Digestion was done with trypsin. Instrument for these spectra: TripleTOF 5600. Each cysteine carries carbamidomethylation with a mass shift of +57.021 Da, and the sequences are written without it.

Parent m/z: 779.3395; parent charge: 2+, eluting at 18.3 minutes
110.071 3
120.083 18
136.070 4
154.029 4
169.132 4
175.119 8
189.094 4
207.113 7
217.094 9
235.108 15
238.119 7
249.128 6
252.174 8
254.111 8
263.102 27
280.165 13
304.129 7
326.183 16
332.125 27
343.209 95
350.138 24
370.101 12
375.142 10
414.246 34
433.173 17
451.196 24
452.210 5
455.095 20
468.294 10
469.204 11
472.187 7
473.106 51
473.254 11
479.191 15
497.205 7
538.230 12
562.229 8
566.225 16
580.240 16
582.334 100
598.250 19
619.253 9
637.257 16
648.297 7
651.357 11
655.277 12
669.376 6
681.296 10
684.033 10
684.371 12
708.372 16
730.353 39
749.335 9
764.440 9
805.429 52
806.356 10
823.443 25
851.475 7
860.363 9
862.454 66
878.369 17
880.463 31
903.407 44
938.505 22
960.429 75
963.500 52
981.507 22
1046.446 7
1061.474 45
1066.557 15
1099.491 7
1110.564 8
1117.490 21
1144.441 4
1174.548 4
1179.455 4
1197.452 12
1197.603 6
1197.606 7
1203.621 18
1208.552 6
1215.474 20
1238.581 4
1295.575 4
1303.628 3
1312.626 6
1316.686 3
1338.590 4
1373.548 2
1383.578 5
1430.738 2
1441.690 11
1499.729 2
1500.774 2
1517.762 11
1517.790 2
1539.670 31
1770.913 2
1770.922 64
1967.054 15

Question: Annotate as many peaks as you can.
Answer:
* 175.119 = y1
* 343.209 = y3
* 414.246 = y4
* 582.334 = y6
* 749.335 = y7
* 806.356 = y8
* 903.407 = y9
* 452.210 = y9²⁺
* 960.429 = y10
* 1061.474 = y11
* 1208.552 = y12
* 1295.575 = y13
* 648.297 = y13²⁺
* 263.102 = b2
* 350.138 = b3
* 497.205 = b4
* 598.250 = b5
* 655.277 = b6
* 1144.441 = b11
* 1215.474 = b12
* 1383.578 = b14
* 326.183 = y3-NH3
* 651.357 = y7-H3PO4
* 708.372 = y8-H3PO4
* 805.429 = y9-H3PO4
* 862.454 = y10-H3PO4
* 963.500 = y11-H3PO4
* 1110.564 = y12-H3PO4
* 1197.603 = y13-H3PO4
* 1312.626 = y14-H3PO4
* 332.125 = b3-H2O
* 479.191 = b4-H2O
* 580.240 = b5-H2O
* 637.257 = b6-H2O
* 878.369 = b9-H3PO4
* 1046.446 = b11-H3PO4
* 1117.490 = b12-H3PO4
* 1197.452 = b12-H2O
* 235.108 = a2
* 730.353 = parent-H3PO4²⁺
* 120.083 = immonium F

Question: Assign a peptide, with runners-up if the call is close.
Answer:
- FDSFTGPGS[+79.9663]PAAPAR (0.99)

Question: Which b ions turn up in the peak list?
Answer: b2, b3, b4, b5, b6, b11, b12 and b14.

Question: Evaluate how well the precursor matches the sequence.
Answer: Theoretical m/z = 779.3403, thus error = -1.0 ppm.

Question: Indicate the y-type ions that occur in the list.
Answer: y1, y3, y4, y6, y7, y8, y9, y10, y11, y12 and y13.